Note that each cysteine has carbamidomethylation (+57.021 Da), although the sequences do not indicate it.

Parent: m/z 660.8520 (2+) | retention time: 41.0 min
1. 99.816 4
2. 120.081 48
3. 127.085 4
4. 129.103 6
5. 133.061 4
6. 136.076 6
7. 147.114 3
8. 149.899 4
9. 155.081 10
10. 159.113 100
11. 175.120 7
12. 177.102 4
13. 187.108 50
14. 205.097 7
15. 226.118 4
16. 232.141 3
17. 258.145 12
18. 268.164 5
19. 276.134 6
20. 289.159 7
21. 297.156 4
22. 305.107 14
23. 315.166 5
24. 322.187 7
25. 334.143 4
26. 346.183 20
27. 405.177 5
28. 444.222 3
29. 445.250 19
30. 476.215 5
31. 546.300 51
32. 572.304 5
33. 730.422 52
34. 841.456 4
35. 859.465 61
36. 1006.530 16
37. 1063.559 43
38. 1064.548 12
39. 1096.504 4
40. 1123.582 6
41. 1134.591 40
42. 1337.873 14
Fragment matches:
ion	m/z
y1	175.120
y2	232.141
y3	289.159
y4	346.183
y5	445.250
y6	546.300
y8	730.422
y9	859.465
y10	1006.530
y11	1063.559
y12	1134.591
b2	187.108
b3	258.145
b4	315.166
y9-H2O	841.456
b4-H2O	297.156
b5-H2O	444.222
a2	159.113
internal-GF-CO	177.102
internal-GF	205.097
internal-AGF	276.134
internal-AGFE	405.177
immonium F	120.081
Sequence: SVAGFEAITVGGGR - very high
Modifications: none | Chemical formula: C57H93N17O19 | Share of listed intensity explained: 83% | Backbone bonds with an ion: 11 of 13 | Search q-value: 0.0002 | Protein: Uncharacterized protein (SMACR_03236, A0A8S9A1E8) | Species: Sordaria macrospora | Measured neutral mass: 1319.689 Da | Order not fixed by the main ion series: S1-V2, A7-I8

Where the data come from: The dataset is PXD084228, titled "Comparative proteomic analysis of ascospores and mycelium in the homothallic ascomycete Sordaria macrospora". The sample is from Sordaria macrospora. Sample details: genotype: wild type; medium: SWG medium. Proteolytic enzyme: trypsin. Spectra were recorded on Q Exactive HF using HCD fragmentation.